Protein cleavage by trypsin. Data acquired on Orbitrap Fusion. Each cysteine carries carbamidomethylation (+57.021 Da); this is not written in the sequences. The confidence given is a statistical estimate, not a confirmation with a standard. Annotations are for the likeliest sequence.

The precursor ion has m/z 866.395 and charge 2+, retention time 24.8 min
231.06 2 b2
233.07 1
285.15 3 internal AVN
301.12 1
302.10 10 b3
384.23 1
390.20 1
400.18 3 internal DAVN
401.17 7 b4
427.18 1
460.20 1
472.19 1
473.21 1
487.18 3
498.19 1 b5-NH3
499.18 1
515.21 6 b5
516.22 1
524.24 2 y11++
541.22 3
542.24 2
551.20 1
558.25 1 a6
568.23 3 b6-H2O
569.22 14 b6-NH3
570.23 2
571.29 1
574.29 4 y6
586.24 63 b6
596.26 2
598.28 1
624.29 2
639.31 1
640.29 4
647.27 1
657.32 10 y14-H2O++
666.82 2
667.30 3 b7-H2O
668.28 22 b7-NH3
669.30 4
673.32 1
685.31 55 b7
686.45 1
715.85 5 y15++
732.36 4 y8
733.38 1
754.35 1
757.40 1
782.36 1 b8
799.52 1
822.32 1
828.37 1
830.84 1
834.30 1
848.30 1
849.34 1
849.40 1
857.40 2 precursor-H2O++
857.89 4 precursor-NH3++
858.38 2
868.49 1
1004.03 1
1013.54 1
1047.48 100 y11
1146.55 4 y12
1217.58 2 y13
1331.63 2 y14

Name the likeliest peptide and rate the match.
DDAVNAVPSMGTPTGGSR
Estimated probability: 99%

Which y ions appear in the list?
y6, y8, y11, y12, y13, y14 and y15.

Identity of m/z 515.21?
Assignment for m/z 515.21: b5, i.e. the first 5 residues (DDAVN), charge 1+.